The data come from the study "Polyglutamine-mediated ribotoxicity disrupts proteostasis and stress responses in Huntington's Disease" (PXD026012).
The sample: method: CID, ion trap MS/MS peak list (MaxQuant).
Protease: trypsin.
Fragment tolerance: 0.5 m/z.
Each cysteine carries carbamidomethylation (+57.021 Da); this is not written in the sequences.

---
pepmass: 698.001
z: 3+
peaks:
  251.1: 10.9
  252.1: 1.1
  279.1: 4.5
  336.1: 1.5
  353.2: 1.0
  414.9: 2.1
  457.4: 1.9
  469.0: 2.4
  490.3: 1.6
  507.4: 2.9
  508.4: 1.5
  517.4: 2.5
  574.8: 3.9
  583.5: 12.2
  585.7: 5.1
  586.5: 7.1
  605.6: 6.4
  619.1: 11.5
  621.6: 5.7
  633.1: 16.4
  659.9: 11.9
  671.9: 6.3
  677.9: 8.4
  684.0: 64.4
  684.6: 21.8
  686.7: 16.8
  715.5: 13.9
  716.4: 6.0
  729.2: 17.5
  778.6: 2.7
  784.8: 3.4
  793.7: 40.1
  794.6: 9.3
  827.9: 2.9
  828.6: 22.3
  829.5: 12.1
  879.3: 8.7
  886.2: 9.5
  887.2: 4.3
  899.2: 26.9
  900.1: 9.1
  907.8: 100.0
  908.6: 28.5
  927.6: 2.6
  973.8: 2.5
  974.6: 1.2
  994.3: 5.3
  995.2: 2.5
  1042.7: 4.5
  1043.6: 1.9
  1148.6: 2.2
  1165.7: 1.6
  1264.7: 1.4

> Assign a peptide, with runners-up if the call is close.
DYGK[Carbamyl]ESQAKDVIEEYFK
Estimated confidence: 0.90
Not ruled out: none in contention

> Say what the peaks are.
251.1 a2
279.1 b2
457.4 y3
507.4 b4
583.5 b10^2+
605.6 y15^3+
621.6 y10^2+
633.1 b11^2+
659.9 y16^3+
715.5 y5
716.4 y5 13C
729.2 y12^2+
793.7 y13^2+
828.6 y6
829.5 y6 13C
879.3 y14^2+
907.8 y15^2+
927.6 y7
973.8 b16^2+
1042.7 y8
1043.6 y8 13C
1148.6 b10-NH3
1165.7 b10
1264.7 b11

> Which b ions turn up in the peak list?
b2, b4, b10, b11 and b16.

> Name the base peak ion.
The peak at m/z 907.8 comes from y15^2+, that is, the last 15 residues (GKESQAKDVIEEYFK), charge 2+.

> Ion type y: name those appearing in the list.
y3, y5, y6, y7, y8, y10, y12, y13, y14, y15 and y16.

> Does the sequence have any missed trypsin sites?
It contains 1, located after K9.